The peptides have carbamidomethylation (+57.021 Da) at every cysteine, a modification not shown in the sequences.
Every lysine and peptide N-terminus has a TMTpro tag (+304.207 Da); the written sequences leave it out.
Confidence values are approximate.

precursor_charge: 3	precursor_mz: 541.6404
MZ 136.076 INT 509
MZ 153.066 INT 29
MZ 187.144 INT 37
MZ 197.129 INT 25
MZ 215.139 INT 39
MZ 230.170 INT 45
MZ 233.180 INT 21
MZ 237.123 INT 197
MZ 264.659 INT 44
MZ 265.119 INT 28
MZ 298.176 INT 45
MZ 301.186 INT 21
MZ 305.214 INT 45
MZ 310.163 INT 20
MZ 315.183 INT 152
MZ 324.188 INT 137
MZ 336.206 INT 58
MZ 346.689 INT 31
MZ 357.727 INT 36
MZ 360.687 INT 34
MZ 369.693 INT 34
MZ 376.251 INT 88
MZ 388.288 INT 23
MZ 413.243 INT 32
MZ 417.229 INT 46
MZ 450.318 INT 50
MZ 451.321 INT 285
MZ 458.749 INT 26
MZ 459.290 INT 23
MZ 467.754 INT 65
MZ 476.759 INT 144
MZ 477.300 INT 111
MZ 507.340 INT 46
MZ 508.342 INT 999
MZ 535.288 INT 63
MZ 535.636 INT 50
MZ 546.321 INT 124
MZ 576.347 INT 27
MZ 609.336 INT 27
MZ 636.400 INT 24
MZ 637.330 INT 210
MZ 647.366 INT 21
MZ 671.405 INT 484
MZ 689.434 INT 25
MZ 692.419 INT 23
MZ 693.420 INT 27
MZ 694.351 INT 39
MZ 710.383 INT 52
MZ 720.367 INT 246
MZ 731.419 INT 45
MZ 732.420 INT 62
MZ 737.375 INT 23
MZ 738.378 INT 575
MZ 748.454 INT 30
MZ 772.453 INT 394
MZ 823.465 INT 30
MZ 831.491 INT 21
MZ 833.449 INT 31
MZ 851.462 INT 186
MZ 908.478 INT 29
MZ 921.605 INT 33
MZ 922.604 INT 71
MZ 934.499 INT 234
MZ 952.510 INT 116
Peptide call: ATCTLTYGK (very high)
Modifications: only the fixed ones | Chemical formula: C59[13C]14H121N13[15N]4O21S | Theoretical neutral mass: 1621.8995 Da | Mass error: -0.1 ppm | Bond coverage: 8 of 8 | Protein: Disco-interacting protein 2 homolog A (Dip2a, Q8BWT5) | Position in protein: 313-321 | Protein's organism: Mus musculus | Measured neutral mass: 1621.899 Da | Order not shown by the fragments: none
Assignments:
| m/z | ion |
|---|---|
| 136.076 | imm Y |
| 187.144 | internal TL-CO |
| 197.129 | internal TL-H2O |
| 215.139 | internal TL |
| 237.123 | internal TY-CO |
| 265.119 | internal TY |
| 305.214 | intact tag |
| 336.206 | y3²⁺ |
| 376.251 | b1 |
| 451.321 | y1 |
| 459.290 | b2-H2O |
| 477.300 | b2 |
| 508.342 | y2 |
| 535.636 | p-H2O³⁺ |
| 609.336 | a3 |
| 637.330 | b3 |
| 671.405 | y3 |
| 710.383 | a4 |
| 720.367 | b4-H2O |
| 738.378 | b4 |
| 772.453 | y4 |
| 823.465 | a5 |
| 833.449 | b5-H2O |
| 851.462 | b5 |
| 934.499 | b6-H2O |
| 952.510 | b6 |

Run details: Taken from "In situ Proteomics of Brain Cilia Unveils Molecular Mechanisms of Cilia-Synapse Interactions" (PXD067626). Organism(s): Mus musculus. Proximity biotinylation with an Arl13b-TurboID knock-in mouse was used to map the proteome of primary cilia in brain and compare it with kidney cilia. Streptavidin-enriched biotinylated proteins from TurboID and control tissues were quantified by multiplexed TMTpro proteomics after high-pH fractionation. Sample details: extract: streptavidin-enriched biotinylated proteins; fraction: fraction 8. The peptides come from proteins digested with trypsin. Fragmentation = HCD.